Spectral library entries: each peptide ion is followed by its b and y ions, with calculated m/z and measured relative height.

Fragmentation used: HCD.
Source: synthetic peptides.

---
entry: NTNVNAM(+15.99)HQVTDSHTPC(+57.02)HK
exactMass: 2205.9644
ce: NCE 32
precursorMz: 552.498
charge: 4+
ions:
  147.113: 999  # y1
  216.098: 833  # b2
  222.605: 73  # y3^2+
  284.172: 94  # y2
  429.209: 76  # b4
  433.701: 16  # y7^2+
  449.695: 238  # b8^2+
  482.890: 37  # y12^3+
  541.255: 13  # y4
  543.252: 95  # b5
  563.259: 18  # b10^2+
  614.289: 47  # b6
  687.627: 117  # b18^3+
  866.394: 69  # y7
  882.392: 72  # b16^2+
  898.384: 28  # b8

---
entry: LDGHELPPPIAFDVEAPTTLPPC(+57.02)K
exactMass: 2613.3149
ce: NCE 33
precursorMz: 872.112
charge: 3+
ions:
  147.113: 47  # y1
  212.103: 26  # b4^2+
  229.118: 128  # b2
  307.143: 50  # y2
  381.693: 84  # b7^2+
  404.196: 135  # y3
  430.219: 223  # b8^2+
  457.244: 39  # y8^2+
  478.745: 178  # b9^2+
  501.249: 999  # y4
  535.287: 77  # b10^2+
  552.241: 80  # b5
  570.806: 97  # b11^2+
  665.325: 273  # b6
  701.854: 39  # b13^2+
  762.378: 106  # b7
  851.428: 35  # b16^2+
  859.431: 73  # b8
  913.481: 256  # y8
  984.518: 101  # y9
  1069.568: 75  # b10
  1113.561: 99  # y10
  1140.605: 77  # b11
  1212.629: 101  # y11
  1327.656: 49  # y12

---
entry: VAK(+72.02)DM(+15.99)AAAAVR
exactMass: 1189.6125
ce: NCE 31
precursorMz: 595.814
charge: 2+
ions:
  171.113: 201  # b2
  175.119: 999  # y1
  274.187: 91  # y2
  317.149: 46  # b5^2+
  345.224: 88  # y3
  371.229: 133  # b3
  388.186: 16  # b7^2+
  416.262: 62  # y4
  486.256: 61  # b4
  487.299: 148  # y5
  510.761: 175  # y9^2+
  558.336: 177  # y6
  705.371: 189  # y7
  820.398: 467  # y8
  846.403: 74  # b8
  917.440: 46  # b9
  1020.514: 84  # y9
  1091.551: 12  # y10

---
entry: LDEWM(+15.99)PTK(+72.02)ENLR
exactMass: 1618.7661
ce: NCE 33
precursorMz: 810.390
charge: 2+
ions:
  175.119: 57  # y1
  229.118: 100  # b2
  288.203: 32  # y2
  358.161: 102  # b3
  402.246: 40  # y3
  465.256: 42  # y7^2+
  531.289: 50  # y4
  538.774: 18  # y8^2+
  544.240: 42  # b4
  545.250: 8  # b8^2+
  691.276: 30  # b5
  731.405: 38  # y5
  832.452: 45  # y6
  929.505: 999  # y7
  1076.541: 119  # y8
  1262.620: 22  # y9

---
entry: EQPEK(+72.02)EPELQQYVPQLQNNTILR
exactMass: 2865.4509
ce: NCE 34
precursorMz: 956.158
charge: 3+
ions:
  175.119: 138  # y1
  258.108: 47  # b2
  288.203: 75  # y2
  484.204: 18  # b4
  502.335: 16  # y4
  520.233: 14  # b8^2+
  576.775: 31  # b9^2+
  598.841: 168  # y10^2+
  616.378: 16  # y5
  684.320: 53  # b5
  730.421: 45  # y6
  813.362: 100  # b6
  858.479: 94  # y7
  948.455: 20  # b15^2+
  971.563: 154  # y8
  1039.458: 28  # b8
  1099.622: 57  # y9
  1152.542: 64  # b9
  1196.675: 999  # y10
  1280.600: 41  # b10
  1295.743: 103  # y11
  1408.659: 31  # b11
  1458.806: 42  # y12
  1586.865: 25  # y13

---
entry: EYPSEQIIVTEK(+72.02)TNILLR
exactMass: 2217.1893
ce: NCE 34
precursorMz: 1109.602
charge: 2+
ions:
  175.119: 262  # y1
  288.203: 89  # y2
  293.113: 70  # b2
  401.287: 117  # y3
  514.371: 44  # y4
  628.414: 76  # y5
  729.462: 144  # y6
  734.299: 40  # b6
  847.383: 67  # b7
  929.578: 260  # y7
  960.467: 31  # b8
  1058.620: 244  # y8
  1159.668: 999  # y9
  1258.737: 981  # y10
  1371.821: 930  # y11
  1484.905: 329  # y12
  1612.963: 192  # y13
  1742.006: 30  # y14
  1829.038: 52  # y15
  1926.091: 45  # y16